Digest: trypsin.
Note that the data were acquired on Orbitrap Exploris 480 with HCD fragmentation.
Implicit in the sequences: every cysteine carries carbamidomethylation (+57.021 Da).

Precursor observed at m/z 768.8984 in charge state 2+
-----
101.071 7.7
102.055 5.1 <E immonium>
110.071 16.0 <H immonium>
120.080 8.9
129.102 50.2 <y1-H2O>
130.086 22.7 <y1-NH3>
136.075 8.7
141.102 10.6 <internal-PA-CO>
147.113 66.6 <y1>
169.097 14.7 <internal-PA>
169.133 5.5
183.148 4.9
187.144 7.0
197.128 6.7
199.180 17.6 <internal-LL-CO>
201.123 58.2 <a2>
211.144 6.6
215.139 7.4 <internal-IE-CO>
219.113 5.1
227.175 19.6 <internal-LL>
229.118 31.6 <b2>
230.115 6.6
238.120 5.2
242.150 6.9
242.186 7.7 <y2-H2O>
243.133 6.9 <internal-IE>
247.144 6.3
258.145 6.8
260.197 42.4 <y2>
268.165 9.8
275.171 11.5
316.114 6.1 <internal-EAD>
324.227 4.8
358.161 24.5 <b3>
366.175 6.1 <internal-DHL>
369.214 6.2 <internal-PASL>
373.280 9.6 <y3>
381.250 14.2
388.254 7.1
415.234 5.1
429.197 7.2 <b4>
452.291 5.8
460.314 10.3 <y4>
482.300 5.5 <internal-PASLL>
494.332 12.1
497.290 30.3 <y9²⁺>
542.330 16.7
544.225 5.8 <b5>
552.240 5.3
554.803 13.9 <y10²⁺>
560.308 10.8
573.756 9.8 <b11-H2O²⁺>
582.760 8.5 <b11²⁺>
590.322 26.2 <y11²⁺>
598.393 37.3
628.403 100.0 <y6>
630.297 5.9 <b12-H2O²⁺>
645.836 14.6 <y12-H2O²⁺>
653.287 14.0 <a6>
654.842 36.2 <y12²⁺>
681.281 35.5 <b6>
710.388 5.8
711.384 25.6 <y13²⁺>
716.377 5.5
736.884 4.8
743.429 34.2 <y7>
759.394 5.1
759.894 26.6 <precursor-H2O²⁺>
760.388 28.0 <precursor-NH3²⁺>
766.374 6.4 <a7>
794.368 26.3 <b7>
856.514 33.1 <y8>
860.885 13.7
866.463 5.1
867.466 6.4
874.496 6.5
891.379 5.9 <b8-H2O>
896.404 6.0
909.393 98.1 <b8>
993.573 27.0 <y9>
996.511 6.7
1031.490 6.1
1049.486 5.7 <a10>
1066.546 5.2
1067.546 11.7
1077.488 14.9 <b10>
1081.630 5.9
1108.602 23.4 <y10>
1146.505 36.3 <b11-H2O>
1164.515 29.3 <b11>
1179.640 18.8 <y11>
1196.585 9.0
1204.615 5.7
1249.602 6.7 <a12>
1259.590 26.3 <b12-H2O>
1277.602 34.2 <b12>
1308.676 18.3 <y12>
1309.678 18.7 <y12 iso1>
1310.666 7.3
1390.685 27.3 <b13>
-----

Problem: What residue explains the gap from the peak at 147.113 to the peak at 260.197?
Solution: The peaks are 113.084 apart, matching leucine or isoleucine (L/I) with residue mass 113.084.

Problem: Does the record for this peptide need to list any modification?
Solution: Nope.

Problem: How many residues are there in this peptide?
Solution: A total of 14 residues.

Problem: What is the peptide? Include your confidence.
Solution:
  DIEADHLDPASLLK (confidence 0.99)

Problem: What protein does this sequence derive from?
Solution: Glucosamine-6-phosphate deaminase (nagB_3, A0A6N2WFS4, Bacteroides intestinalis), residues 257 to 270 (shared; other genes: 1).